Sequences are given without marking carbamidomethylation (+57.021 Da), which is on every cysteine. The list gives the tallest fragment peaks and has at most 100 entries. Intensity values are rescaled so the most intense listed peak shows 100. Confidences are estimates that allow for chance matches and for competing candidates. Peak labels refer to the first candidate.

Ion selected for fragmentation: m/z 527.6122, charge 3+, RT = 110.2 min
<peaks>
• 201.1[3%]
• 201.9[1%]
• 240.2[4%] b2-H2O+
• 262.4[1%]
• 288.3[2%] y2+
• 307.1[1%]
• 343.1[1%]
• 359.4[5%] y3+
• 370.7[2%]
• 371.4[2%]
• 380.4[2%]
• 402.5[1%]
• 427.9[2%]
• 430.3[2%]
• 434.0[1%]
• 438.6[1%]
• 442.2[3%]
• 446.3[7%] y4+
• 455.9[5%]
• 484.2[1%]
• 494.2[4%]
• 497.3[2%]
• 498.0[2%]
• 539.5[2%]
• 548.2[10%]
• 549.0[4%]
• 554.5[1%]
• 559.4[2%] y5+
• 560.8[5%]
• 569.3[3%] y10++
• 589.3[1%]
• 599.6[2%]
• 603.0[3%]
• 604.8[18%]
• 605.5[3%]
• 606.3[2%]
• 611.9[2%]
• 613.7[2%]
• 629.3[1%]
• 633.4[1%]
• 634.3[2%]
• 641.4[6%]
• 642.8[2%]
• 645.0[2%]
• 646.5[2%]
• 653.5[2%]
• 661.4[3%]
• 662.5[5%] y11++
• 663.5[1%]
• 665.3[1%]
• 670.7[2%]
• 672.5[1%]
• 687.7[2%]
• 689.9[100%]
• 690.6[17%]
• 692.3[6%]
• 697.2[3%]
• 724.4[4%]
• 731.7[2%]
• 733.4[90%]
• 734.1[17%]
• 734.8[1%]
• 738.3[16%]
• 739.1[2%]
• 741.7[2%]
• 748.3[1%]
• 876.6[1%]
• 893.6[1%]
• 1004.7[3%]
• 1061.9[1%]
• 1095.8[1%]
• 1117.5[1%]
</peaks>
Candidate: EQWAHLEQLSAIR
Probability: 0.90
Lower-ranked matches: none
Modified residues: none
Theoretical neutral mass: 1579.8107 Da
Precursor mass error: +2.6 ppm
Intensity explained: 7%

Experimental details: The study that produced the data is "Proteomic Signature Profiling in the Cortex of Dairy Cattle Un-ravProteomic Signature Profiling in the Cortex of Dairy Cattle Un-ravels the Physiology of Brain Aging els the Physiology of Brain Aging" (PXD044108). The biological material was derived from Bos taurus. Sample conditions: material: brain cortex; health: healthy; treatment: aged (16-24 years). For digestion, trypsin was used. Precursors were fragmented using CID; instrument: LTQ Orbitrap. Fragments were measured at unit resolution, so match them within 0.5 m/z.